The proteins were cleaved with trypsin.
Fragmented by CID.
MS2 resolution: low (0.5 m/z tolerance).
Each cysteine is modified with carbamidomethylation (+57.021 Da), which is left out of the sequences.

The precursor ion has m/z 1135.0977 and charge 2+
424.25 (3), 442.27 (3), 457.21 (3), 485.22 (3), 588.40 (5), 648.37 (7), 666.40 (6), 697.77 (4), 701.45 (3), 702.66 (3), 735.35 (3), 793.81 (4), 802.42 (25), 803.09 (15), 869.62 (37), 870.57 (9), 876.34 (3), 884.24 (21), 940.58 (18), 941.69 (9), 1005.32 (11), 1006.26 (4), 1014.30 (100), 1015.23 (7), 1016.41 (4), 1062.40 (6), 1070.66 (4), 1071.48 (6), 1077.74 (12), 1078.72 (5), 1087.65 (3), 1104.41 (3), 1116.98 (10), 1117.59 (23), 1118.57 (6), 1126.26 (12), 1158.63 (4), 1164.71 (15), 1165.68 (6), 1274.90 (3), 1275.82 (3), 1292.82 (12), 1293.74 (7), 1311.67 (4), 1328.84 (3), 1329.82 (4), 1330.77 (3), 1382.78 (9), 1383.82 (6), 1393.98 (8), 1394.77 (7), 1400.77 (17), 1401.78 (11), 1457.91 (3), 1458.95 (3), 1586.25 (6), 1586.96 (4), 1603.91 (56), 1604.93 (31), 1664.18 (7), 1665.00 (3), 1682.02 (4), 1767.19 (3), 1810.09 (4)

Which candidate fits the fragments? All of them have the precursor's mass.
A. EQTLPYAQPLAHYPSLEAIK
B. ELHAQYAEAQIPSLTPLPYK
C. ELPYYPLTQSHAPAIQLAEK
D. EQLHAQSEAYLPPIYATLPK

C
Looking at matched b and y ions, we get 6 for A, 4 for B, 22 for C and 5 for D.

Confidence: confident, 99%
Assignments: 1014.30 y18 2+ | 1603.91 y15 | 869.62 y8 | 1604.93 y15 isotope | 802.42 y15 2+ | 884.24 y16 2+ | 940.58 y9 | 1400.77 b12 | 1164.71 y11 | 1126.26 prec-H2O 2+ | 1292.82 y12 | 1077.74 y10 | 1401.78 b12 isotope | 1005.32 y18-H2O 2+ | 1382.78 b12-H2O | 870.57 y8 isotope | 941.69 y9 isotope | 1393.98 y13 | 648.37 b5-H2O | 1293.74 y12 isotope | 1165.68 y11 isotope | 666.40 b5 | 588.40 y5 | 1078.72 y10 isotope | 1586.96 y15-NH3 | 1311.67 b11-H2O | 1329.82 b11 | 1810.09 b16 | 1682.02 b15 | 1070.66 y19 2+ | 1275.82 y12-NH3 | 701.45 y6 | 485.22 b4-H2O | 1274.90 y12-H2O | 1330.77 b11 isotope | 442.27 y4-H2O | 1087.65 b9-H2O